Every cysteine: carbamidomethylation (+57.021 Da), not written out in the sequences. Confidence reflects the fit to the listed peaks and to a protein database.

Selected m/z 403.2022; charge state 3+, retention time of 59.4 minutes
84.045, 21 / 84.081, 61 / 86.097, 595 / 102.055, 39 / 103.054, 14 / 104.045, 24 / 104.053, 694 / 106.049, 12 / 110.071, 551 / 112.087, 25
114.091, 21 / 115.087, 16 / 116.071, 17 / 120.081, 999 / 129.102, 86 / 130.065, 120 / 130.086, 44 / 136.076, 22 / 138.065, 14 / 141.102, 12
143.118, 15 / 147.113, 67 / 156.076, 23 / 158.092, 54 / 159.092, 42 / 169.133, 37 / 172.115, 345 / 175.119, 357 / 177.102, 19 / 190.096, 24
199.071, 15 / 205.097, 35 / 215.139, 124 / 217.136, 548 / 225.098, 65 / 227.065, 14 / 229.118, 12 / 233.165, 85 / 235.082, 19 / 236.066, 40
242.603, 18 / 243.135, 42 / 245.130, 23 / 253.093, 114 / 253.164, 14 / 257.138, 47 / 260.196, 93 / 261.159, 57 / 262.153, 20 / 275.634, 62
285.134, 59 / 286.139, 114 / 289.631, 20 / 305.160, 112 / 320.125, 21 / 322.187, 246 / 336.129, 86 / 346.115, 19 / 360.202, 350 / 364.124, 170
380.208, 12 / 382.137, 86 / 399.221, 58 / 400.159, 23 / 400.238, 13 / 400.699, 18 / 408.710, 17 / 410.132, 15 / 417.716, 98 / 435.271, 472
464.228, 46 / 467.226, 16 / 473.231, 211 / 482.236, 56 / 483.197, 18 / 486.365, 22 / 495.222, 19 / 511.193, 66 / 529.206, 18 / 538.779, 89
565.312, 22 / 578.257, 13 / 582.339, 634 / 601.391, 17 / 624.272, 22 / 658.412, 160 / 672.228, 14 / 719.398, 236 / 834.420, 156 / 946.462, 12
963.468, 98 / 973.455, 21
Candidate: MIEDHFLFR
Confidence: 99%
Other possibilities: n/a
Mods: none
Formula: C56H82N14O14S
Precursor mass error: -0.7 ppm
Share of listed intensity explained: 78%
Bonds covered: 8 of 8
From protein: Arginine kinase (DPMN_045310, A0A9D4I1A3)
Location: 234-242
Species: Dreissena polymorpha
Interpreted peaks: {"y1+": 175.119, "y2+": 322.187, "y3+": 435.271, "y4+": 582.339, "y5+": 719.398, "y5++": 360.202, "y6+": 834.420, "y6++": 417.716, "y7+": 963.468, "y7++": 482.236, "y8++": 538.779, "b2+": 245.130, "y1-NH3+": 158.092, "y2-NH3+": 305.160, "y4-NH3+": 565.312, "y6-H2O++": 408.710, "y7-H2O++": 473.231, "a2+": 217.136, "int(IE-CO)": 215.139, "int(DH-CO)": 225.098, "int(FL-CO)": 233.165, "int(IE)": 243.135, "int(DH)": 253.093, "int(HF-CO)": 257.138, "int(FL)": 261.159, "int(HF)": 285.134, "int(EDH-H2O)": 364.124, "int(EDH)": 382.137, "int(DHF)": 400.159, "int(IEDH)": 495.222, "int(EDHF)": 529.206, "imm. E-H2O": 84.045, "imm. L/I": 86.097, "imm. E": 102.055, "imm. M": 104.053, "imm. H": 110.071, "imm. R-NH3": 112.087, "imm. F": 120.081}

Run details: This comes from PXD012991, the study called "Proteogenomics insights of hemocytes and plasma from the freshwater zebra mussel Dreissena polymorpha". The biological source of the sample is Dreissena polymorpha. Enzyme: trypsin. For these measurements the instrument was Q Exactive.